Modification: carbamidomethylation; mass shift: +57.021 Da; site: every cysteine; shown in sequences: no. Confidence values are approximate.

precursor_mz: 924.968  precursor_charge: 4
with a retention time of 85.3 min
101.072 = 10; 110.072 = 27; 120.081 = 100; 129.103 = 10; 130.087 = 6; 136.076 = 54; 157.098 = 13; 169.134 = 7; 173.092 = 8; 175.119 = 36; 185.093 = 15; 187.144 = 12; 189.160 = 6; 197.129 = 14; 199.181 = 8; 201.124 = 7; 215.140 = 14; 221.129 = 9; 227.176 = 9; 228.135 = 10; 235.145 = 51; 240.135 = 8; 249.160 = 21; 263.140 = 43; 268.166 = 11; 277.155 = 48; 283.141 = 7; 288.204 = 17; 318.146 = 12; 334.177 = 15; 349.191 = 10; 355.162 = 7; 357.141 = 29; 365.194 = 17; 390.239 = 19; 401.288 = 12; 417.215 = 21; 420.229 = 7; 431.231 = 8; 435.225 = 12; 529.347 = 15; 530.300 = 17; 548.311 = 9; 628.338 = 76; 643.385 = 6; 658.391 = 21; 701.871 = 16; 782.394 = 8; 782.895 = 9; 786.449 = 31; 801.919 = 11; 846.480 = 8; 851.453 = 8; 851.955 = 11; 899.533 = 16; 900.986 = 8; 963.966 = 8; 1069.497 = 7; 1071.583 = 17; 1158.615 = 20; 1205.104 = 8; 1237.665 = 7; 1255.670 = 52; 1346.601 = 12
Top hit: VYATILNAGTNTDGFK(gg)EQGVTFPSGDIQEQLIR [firm]
PTMs: a diglycine remnant of ubiquitin on K16; Chemical formula: C162H254N44O55; Share of listed intensity explained: 72%; Cleavages seen: 16 of 32; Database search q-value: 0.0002; Protein: Fatty acid synthase (FASN, P49327); Position in protein: 242-274; Protein's organism: Homo sapiens; Measured neutral mass: 3695.843 Da
Labelled peaks:
imm Q	101.07
imm F	120.08
internal GV-CO	129.10
imm Y	136.08
internal GV	157.10
internal AT	173.09
y1	175.12
internal PS	185.09
internal TI-CO	187.14
internal TI-H2O	197.13
internal IL-CO	199.18
internal VT	201.12
internal TI	215.14
internal IL	227.18
internal LN	228.14
a2	235.15
b2	263.14
y2	288.20
b3	334.18
internal PSGD	357.14
y3	401.29
b4-H2O	417.22
b4	435.23
y4	529.35
b5-H2O	530.30
b5	548.31
y11++	628.34
b6-H2O	643.39
y5	658.39
y12++	701.87
y6	786.45
b8	846.48
y7	899.53
y9	1071.58
y10	1158.62
y11-H2O	1237.67
y11	1255.67

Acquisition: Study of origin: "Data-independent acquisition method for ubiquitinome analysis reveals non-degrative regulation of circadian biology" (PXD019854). The analysed material came from Homo sapiens. Sample conditions: strain: U2OS; material: cells; treatment: MG132 (proteasome inhibitor); dose: 10 µM; time: 4 h; medium: DMEM with 10% fetal bovine serum; extract: diGly (K-ε-GG) antibody enrichment; fraction: pool P1. enzyme=trypsin. Tandem mass spectra were obtained on Q Exactive by means of HCD fragmentation.